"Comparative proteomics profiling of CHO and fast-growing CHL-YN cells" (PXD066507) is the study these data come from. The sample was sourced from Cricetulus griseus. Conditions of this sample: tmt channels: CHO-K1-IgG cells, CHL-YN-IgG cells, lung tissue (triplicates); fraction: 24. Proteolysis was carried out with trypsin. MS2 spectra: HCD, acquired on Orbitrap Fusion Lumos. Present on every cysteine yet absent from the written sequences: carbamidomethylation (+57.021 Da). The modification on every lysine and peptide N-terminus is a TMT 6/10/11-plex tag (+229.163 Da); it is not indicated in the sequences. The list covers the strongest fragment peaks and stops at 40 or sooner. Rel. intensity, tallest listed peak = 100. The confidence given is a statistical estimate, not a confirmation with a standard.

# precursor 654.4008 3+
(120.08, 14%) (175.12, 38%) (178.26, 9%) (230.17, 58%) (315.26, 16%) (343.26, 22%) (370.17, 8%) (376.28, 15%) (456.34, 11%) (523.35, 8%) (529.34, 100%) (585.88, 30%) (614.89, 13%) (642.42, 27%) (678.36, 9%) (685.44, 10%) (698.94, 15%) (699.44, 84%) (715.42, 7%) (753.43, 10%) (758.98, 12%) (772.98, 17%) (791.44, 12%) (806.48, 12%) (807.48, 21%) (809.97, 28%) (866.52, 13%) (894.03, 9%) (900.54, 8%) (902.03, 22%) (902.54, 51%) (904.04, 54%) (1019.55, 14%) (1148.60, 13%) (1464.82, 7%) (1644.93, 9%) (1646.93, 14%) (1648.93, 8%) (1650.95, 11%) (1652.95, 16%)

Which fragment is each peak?
y1 175.12, y5 678.36, y6 791.44, y8 1019.55, y9 1148.60, y10++ 753.43, y11++ 809.97, b1 343.26, b2 456.34, b5++ 529.34, b6++ 585.88, b7++ 642.42, b8++ 699.44, b9++ 772.98, a1 315.26, int LKED 715.42, imm. F 120.08, tag ion 230.17

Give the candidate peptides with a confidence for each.
ILKEDILNFLER 0.99